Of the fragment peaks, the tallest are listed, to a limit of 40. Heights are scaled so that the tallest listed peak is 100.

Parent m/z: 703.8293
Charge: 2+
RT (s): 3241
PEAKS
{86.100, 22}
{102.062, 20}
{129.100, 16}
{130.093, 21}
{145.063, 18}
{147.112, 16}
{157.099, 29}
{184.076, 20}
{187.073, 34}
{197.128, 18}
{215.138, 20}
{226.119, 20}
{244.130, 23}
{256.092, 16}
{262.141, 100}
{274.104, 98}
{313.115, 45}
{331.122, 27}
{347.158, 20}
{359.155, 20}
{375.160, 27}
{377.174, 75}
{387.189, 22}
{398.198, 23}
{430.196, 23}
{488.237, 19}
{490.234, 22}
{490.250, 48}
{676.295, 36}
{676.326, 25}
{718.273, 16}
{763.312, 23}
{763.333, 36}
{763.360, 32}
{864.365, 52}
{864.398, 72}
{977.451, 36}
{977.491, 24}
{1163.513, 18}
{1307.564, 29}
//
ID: VGSGEITSGEIDDK (secure)
Molecular formula: C57H95N15O26
Precursor error: -9.4 ppm
Matched intensity: 58%
Cleavages seen: 10 of 13
Precursor neutral mass: 1405.644 Da
Residues the ladder does not order: V1-G2, G4-E5, G9-E10
Ion assignments:
mz,ion
129.100,a2
145.063,int. GS
147.112,y1
157.099,b2
187.073,int. GE
197.128,int. IT-H2O
215.138,int. IT
226.119,b3-H2O
244.130,b3
262.141,y2
274.104,int. SGE
359.155,y3-H2O
377.174,y3
387.189,int. SGEI
430.196,b5
490.250,y4
676.326,y6
763.333,y7
864.398,y8
977.491,y9

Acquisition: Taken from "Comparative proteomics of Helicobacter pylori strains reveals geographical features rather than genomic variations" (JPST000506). Sample details: organism: Helicobacter pylori. enzyme=trypsin.